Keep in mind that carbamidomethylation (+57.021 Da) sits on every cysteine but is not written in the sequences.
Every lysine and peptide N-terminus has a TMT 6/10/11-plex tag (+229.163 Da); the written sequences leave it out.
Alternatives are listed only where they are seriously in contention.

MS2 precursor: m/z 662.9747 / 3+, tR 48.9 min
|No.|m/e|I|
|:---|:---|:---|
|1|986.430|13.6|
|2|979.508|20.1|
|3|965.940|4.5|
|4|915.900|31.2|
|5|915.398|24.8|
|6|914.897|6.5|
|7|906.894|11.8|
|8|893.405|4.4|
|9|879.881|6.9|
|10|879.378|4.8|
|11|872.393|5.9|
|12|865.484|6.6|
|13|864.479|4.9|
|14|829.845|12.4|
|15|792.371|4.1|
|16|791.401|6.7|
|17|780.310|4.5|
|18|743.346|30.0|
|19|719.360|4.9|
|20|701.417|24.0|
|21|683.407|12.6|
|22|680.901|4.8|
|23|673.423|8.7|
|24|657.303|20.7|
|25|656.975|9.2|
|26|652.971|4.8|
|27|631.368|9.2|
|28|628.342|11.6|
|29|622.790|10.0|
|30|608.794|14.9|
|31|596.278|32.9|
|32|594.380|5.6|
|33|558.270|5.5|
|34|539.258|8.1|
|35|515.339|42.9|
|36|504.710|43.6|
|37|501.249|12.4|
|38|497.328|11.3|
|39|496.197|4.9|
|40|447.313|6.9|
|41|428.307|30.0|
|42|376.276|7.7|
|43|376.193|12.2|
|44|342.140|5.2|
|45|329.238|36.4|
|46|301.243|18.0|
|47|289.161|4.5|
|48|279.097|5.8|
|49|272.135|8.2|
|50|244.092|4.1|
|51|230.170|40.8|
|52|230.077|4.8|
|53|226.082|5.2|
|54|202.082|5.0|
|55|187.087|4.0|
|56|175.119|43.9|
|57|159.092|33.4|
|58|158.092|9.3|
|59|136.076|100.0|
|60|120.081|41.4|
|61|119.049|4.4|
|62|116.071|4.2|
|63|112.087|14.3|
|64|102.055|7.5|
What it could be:
1) VVSWYDNEFGYSNR with a sodium ion in place of a proton (+21.982 Da); the site is not settled	90%
Protein: Glyceraldehyde-3-phosphate dehydrogenase (D7RF64); Residues: 307-320; Precursor neutral mass: 1985.902 Da
Marked peaks: 102.055 [imm. E]; 112.087 [imm. R-NH3]; 120.081 [imm. F]; 136.076 [imm. Y]; 158.092 [y1-NH3]; 159.092 [imm. W]; 175.119 [y1]; 202.082 [int(SN)]; 226.082 [int(NE-H2O)]; 230.170 [whole tag]; 244.092 [int(NE)]; 272.135 [y2-NH3]; 289.161 [y2]; 301.243 [a1]; 329.238 [b1]; 376.193 [y3]; 428.307 [b2]; 497.328 [b3-H2O]; 515.339 [b3]; 539.258 [y4]; 596.278 [y5]; 656.975 [p-H2O+++]; 657.303 [p-NH3+++]; 673.423 [a4]; 683.407 [b4-H2O]; 701.417 [b4]; 743.346 [y6]; 780.310 [y12++]; 829.845 [y13++]; 864.479 [b5]; 872.393 [y7]; 986.430 [y8]

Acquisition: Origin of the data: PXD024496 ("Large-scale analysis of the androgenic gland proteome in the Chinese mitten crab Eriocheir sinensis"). Organism: Eriocheir sinensis. Sample details: material: androgenic gland. The enzyme used for digestion was trypsin. The mass spectrometer used was Q Exactive HF, with HCD as the fragmentation method.